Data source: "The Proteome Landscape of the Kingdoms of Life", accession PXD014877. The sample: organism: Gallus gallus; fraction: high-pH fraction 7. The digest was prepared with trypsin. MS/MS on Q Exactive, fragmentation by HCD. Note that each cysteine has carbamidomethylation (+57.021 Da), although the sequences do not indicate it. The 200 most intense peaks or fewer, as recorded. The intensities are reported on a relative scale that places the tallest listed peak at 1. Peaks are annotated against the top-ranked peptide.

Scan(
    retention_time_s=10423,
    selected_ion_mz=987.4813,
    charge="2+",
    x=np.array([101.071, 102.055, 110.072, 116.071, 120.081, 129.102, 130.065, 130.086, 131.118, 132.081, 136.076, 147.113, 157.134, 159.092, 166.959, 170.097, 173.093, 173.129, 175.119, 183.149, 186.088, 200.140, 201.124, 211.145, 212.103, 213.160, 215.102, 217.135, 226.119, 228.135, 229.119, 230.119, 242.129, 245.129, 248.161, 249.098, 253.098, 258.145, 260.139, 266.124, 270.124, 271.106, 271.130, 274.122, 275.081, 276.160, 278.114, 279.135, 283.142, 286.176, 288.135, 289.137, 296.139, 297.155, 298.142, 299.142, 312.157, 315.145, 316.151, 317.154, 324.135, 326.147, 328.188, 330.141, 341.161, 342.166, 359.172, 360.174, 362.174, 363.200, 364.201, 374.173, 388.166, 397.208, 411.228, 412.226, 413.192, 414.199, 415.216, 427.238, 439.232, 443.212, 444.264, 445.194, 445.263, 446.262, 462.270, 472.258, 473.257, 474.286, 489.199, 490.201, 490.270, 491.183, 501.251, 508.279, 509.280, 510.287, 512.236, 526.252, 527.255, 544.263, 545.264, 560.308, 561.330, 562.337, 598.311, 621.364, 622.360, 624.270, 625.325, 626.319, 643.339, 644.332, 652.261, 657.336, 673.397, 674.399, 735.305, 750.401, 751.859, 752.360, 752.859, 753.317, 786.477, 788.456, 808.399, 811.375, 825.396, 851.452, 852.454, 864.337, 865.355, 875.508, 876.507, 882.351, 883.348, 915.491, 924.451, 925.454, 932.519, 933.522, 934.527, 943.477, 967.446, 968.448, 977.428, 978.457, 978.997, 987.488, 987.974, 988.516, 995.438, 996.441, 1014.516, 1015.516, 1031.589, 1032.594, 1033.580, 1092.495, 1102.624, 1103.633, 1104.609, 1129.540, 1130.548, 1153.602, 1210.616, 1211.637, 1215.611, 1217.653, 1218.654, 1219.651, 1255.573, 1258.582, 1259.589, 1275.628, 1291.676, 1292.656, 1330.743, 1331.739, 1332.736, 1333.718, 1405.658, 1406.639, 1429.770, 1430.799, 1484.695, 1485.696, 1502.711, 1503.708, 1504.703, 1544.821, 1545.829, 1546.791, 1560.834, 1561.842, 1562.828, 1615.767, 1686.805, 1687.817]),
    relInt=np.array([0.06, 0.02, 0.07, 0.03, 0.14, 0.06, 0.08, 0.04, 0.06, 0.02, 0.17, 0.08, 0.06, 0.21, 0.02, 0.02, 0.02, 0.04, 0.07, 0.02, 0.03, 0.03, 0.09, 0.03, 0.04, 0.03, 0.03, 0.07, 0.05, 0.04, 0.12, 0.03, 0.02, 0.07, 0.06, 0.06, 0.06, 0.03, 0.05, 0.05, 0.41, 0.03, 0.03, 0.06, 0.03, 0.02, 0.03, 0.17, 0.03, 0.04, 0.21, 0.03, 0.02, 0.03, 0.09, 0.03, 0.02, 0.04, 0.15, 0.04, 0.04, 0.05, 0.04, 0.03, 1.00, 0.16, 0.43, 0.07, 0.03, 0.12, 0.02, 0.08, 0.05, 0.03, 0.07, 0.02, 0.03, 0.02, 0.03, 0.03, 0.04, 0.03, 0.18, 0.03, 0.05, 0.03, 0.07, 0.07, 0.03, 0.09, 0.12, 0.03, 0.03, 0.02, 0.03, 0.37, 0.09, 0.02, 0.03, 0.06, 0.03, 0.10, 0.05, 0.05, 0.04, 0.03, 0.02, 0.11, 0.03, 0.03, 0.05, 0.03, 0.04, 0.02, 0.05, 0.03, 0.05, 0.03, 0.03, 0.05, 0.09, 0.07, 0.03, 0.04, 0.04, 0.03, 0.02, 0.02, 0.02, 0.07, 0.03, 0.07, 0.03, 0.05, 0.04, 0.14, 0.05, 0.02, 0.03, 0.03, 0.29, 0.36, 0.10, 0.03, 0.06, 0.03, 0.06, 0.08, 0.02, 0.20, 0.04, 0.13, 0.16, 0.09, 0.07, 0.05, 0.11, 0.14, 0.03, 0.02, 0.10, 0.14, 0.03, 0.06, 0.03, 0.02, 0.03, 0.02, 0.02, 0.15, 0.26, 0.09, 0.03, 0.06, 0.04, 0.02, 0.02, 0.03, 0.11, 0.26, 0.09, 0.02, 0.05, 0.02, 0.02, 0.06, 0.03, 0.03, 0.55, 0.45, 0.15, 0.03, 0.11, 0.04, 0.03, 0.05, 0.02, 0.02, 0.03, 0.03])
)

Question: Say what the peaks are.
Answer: 147.113 -> y1 +K; 248.161 -> y2 +T; 411.228 -> y3 +Y; 508.279 -> y4 +P; 621.364 -> y5 +L; 750.401 -> y6 +E; 851.452 -> y7 +T; 1014.516 -> y8 +Y; 1129.540 -> y9 +D; 1258.582 -> y10 +E; 1405.658 -> y11 +F; 1502.711 -> y12 +P; 751.859 -> y12²⁺; 808.399 -> y13²⁺ +I; 1686.805 -> y14 +A; 288.135 -> b2 +WT; 359.172 -> b3 +A; 472.258 -> b4 +I; 129.102 -> y1-H2O; 130.086 -> y1-NH3; 490.270 -> y4-H2O; 1484.695 -> y12-H2O; 1485.696 -> y12-NH3; 270.124 -> b2-H2O; 341.161 -> b3-H2O; 260.139 -> a2; 444.264 -> a4; 987.488 -> precursor²⁺; 173.093 -> TA internal; 183.149 -> IP-CO internal; 211.145 -> IP internal; 217.135 -> PF-CO internal; 245.129 -> PF internal; 286.176 -> TAI internal; 362.174 -> PYT internal; 374.173 -> PFE internal; 489.199 -> PFED internal; 652.261 -> PFEDY internal; 102.055 -> Imm-E; 120.081 -> Imm-F; 136.076 -> Imm-Y; 159.092 -> Imm-W; 289.137 -> b2 M+1; 342.166 -> b3-H2O M+1; 360.174 -> b3 M+1; 445.263 -> a4 M+1; 473.257 -> b4 M+1; 490.201 -> PFED internal M+1; 509.280 -> y4 M+1; 510.287 -> y4 M+2; 752.360 -> y12²⁺ M+1; 752.859 -> y12²⁺ M+2; 852.454 -> y7 M+1; 1015.516 -> y8 M+1; 1130.548 -> y9 M+1; 1259.589 -> y10 M+1; 1503.708 -> y12 M+1; 1504.703 -> y12 M+2; 1687.817 -> y14 M+1

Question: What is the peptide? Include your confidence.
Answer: WTAIPFEDYTELPYTK
Reliability: firm, 99%

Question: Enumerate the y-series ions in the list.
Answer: y1, y2, y3, y4, y5, y6, y7, y8, y9, y10, y11, y12, y13 and y14.

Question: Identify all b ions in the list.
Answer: b2, b3 and b4.

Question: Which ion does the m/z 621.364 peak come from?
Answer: m/z: 621.364 | Ion: y5 | Description: the last 5 residues (LPYTK), charge 1+